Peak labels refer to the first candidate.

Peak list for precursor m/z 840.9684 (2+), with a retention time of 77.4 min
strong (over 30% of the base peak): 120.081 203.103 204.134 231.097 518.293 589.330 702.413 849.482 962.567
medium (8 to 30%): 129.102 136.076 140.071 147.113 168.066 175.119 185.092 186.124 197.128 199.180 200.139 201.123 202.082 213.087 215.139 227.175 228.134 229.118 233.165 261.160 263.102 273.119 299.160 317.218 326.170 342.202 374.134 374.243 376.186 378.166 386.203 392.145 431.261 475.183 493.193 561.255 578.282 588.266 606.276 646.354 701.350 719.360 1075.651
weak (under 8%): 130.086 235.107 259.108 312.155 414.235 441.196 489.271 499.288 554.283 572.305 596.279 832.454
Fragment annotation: 147.113 y1, 204.134 y2, 317.218 y3, 431.261 y4, 518.293 y5, 589.330 y6, 702.413 y7, 849.482 y8, 962.567 y9, 1075.651 y10, 231.097 b2, 378.166 b3, 493.193 b4, 606.276 b5, 719.360 b6, 129.102 y1-H2O, 130.086 y1-NH3, 186.124 y2-H2O, 414.235 y4-NH3, 572.305 y6-NH3, 213.087 b2-H2O, 475.183 b4-H2O, 588.266 b5-H2O, 701.350 b6-H2O, 203.103 a2, 578.282 a5, 199.180 LL-CO internal, 200.139 NL-CO internal, 201.123 DL-CO internal, 202.082 SN internal, 227.175 LL internal, 228.134 NL internal, 229.118 DL internal, 233.165 LF-CO internal, 235.107 FD-CO internal, 261.160 LF internal, 263.102 FD internal, 273.119 ASN internal, 342.202 DLL internal, 374.134 EFD-H2O internal, 374.243 LLF internal, 376.186 FDL internal, 386.203 LASN internal, 392.145 EFD internal, 489.271 FDLL internal, 120.081 imm. F
Assignment: TEFDLLLFLASNLGK (0.99)
Elemental formula: C79H125N17O23
Precursor mass error: +5.2 ppm
Explained intensity: 86%
Bond coverage: 13 of 14
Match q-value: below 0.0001
Protein: Transcriptional regulator, response regulator (VSAL_II0650, B6ERS0)
Residues: 136-150
Taxon: Aliivibrio salmonicida
Measured neutral mass: 1679.922 Da

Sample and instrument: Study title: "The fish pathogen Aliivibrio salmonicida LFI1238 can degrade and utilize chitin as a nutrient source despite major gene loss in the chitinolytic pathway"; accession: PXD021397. Origin (species): Aliivibrio salmonicida LFI1238. Conditions of this sample: strain: LFI1238; medium: minimal medium with 1% beta-chitin as sole carbon source; time: mid-exponential phase. The proteins underwent trypsin digestion. For these measurements the instrument was Q Exactive and fragmentation was done by HCD.